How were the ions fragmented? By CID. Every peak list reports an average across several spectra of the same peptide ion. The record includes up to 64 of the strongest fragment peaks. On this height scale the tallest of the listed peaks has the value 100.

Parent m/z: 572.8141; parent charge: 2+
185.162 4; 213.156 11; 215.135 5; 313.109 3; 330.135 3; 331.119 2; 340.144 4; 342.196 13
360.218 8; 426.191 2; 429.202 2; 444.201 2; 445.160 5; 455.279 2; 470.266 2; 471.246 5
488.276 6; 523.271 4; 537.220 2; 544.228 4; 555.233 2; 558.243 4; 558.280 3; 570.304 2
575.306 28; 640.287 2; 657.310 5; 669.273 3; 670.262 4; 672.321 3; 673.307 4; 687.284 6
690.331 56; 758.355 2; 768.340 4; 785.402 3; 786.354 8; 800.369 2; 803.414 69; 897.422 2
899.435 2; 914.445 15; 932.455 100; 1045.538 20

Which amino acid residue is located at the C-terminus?
K = lysine.

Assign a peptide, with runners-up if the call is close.
VLELDSQNVK - 99%

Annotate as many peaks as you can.
360.218 (y3); 488.276 (y4); 575.306 (y5); 690.331 (y6); 803.414 (y7); 932.455 (y8); 1045.538 (y9); 523.271 (y9++); 213.156 (b2); 342.196 (b3); 455.279 (b4); 570.304 (b5); 899.435 (b8); 470.266 (y4-H2O); 471.246 (y4-NH3); 558.280 (y5-NH3); 672.321 (y6-H2O); 673.307 (y6-NH3); 914.445 (y8-H2O); 185.162 (a2); 313.109 (int. DSQ-H2O); 330.135 (int. SQN); 331.119 (int. DSQ); 429.202 (int. SQNV); 444.201 (int. LDSQ); 445.160 (int. DSQN)

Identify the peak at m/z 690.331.
The ion at m/z 690.331 is y6, corresponding to the last 6 residues (DSQNVK), charge 1+.

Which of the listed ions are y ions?
y3, y4, y5, y6, y7, y8 and y9.

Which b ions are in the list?
b2, b3, b4, b5 and b8.